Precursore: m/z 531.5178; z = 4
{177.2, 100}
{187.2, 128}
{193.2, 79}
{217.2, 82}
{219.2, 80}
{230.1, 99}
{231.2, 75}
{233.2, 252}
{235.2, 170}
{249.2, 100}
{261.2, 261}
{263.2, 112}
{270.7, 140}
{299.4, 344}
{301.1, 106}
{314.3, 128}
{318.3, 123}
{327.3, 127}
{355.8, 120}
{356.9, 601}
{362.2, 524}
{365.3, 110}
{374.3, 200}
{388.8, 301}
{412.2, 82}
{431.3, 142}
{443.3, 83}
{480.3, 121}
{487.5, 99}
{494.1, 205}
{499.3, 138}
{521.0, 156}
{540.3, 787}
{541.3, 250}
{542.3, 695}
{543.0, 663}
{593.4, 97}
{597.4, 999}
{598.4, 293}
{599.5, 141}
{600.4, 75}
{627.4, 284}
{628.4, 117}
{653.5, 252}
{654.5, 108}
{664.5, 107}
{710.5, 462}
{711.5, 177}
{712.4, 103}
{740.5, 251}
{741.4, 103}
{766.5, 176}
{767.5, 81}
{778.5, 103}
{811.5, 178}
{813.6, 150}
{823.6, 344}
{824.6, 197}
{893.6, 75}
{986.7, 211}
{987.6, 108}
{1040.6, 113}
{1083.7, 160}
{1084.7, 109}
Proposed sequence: FDVHQLANDPYLLPH(cam)MR, 30%; or FDVHQLANDPYLLPHM(cam)R, 25%; or other, 45%
The fragments leave the site open.
Ion assignments (best match): {"597.4": "y4+", "542.3": "y8++ or y13+++", "362.2": "b3+ or y8+++", "710.5": "y5+", "299.4": "y4++", "823.6": "y6+", "598.4": "y4+ isotope", "627.4": "b5+", "740.5": "b6+", "986.7": "y7+", "824.6": "y6+ isotope", "811.5": "b7+", "711.5": "y5+ isotope", "235.2": "a2+", "1083.7": "y8+", "521.0": "b9++", "499.3": "b4+", "314.3": "b5++", "355.8": "y5++", "628.4": "b5+ isotope", "1040.6": "b9+", "263.2": "b2+", "1084.7": "y8+ isotope", "987.6": "y7+ isotope", "741.4": "b6+ isotope"}

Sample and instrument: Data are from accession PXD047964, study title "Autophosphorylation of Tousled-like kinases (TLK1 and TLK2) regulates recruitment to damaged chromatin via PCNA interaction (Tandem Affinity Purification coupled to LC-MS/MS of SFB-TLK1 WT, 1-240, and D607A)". The specimen is from Homo sapiens. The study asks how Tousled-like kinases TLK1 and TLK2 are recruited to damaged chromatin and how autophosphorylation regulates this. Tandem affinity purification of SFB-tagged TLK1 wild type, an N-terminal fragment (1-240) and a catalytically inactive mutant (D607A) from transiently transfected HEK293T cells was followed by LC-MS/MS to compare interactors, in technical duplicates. Conditions of this sample: strain: HEK293T; material: cells; treatment: tandem affinity purification with SFB-TLK1 bait; extract: streptavidin and S-protein affinity purified complexes. Enzymatic digestion was performed using trypsin. Note that the instrument was Orbitrap Fusion Lumos. Fragments were measured at unit resolution, so match them within 0.5 m/z.